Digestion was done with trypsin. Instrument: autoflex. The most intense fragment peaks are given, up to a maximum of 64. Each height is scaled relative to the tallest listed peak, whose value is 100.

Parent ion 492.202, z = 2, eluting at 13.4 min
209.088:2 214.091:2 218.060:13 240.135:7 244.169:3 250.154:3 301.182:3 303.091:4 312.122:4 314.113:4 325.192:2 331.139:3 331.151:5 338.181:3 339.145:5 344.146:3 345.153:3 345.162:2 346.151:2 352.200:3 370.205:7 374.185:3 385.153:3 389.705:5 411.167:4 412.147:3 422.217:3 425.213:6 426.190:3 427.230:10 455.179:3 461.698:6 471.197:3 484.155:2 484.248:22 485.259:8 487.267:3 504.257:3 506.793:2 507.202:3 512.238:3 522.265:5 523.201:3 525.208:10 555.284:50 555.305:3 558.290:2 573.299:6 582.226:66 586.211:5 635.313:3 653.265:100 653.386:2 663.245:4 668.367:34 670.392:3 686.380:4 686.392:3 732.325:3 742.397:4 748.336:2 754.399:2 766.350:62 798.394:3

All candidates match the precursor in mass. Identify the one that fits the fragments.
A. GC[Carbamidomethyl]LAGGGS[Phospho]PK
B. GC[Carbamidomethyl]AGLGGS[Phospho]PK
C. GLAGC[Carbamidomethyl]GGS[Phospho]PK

A, namely GC[Carbamidomethyl]LAGGGS[Phospho]PK. Count the b and y ions that match: 8 for A, 5 for B and 3 for C.

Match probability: 99%
Fragment matches: 218.060 = b(2); 244.169 = y(2); 331.139 = b(3); 345.162 = internal-C[Carbamidomethyl]LA; 370.205 = y(4)-98; 411.167 = y(3); 427.230 = y(5)-98; 455.179 = y(9)-17(2+); 484.248 = y(6)-98; 507.202 = y(5)-18; 525.208 = y(5); 555.284 = y(7)-98; 582.226 = y(6); 653.265 = y(7); 668.367 = y(8)-98; 748.336 = y(8)-18; 766.350 = y(8)